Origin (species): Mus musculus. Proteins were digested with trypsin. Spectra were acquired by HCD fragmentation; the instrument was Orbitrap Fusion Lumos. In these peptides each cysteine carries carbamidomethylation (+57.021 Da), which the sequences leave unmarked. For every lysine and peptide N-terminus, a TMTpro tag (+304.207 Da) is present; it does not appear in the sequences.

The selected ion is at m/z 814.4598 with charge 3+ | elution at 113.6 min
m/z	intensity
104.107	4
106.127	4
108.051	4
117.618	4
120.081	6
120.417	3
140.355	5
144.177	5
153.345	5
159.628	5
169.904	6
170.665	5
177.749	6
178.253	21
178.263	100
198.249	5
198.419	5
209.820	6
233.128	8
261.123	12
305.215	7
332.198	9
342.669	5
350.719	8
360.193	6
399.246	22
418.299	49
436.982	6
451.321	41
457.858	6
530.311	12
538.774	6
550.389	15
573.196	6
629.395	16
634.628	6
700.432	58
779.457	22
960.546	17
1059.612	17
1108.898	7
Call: IPNAPYVLEDFVDNVK
ID confidence: 0.99
Next best: none
Formula: C101[13C]14H179N21[15N]4O32; Monoisotopic mass: 2440.3499 Da; Matched intensity: 49%; Bond coverage: 8 of 15; Observed mass: 2440.358 Da
Explained peaks: 451.321 y1, 550.389 y2, 779.457 y4, 418.299 b1, 629.395 b3, 700.432 b4, 960.546 b6, 1059.612 b7, 233.128 PY-CO internal, 261.123 PY internal, 360.193 PYV internal, 120.081 immonium F, 305.215 cleaved tag